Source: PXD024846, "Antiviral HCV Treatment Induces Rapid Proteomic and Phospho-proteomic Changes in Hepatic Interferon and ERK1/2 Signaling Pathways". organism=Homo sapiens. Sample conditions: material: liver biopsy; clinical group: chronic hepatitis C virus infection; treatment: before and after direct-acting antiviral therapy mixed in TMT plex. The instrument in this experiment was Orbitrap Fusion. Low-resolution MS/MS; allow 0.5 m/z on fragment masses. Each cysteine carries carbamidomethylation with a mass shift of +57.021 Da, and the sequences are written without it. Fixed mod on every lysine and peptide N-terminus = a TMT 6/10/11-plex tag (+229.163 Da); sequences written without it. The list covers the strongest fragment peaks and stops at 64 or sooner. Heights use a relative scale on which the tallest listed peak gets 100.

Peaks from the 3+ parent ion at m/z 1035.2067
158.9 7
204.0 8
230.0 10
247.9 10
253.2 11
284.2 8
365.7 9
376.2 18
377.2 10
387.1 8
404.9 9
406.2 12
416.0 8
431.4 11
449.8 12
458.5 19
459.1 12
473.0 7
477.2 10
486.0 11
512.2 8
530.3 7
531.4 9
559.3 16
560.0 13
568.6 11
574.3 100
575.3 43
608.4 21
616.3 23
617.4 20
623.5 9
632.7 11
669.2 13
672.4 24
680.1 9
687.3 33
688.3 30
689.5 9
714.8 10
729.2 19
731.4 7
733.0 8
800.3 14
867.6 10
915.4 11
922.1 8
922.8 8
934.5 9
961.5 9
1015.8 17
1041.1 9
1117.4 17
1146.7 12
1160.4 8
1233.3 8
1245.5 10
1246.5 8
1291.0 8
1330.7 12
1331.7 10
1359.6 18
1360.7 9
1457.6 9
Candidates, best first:
  RFT(ph)IADSDQLPGYSVETNILPTK, leaning, 75%
  RFTIADS(ph)DQLPGYSVETNILPTK, doubtful, 25%
Too few site-determining ions to place the modification firmly.
Observed mass: 3102.598 Da
Marked peaks (best match):
- y3, 574.3
- y3 isotope, 575.3
- y4, 687.3
- b9²⁺, 672.4
- b3-H3PO4, 616.3
- b8²⁺, 608.4
- b6-H3PO4²⁺, 458.5
- y22²⁺, 1359.6
- y1, 376.2
- y7, 1015.8
- b8-H3PO4, 1117.4
- b8-H3PO4²⁺, 559.3
- y5 or b5-H3PO4, 800.3
- b5²⁺, 449.8
- y10, 1330.7
- b6-H3PO4, 915.4
- b9-H3PO4, 1245.5
- y10 isotope, 1331.7
- y2, 477.2
- b9-H3PO4²⁺, 623.5
- b10-H3PO4²⁺, 680.1
- b9-H3PO4 isotope, 1246.5
- b14-H2O²⁺, 922.1
- b19-H3PO4²⁺, 1160.4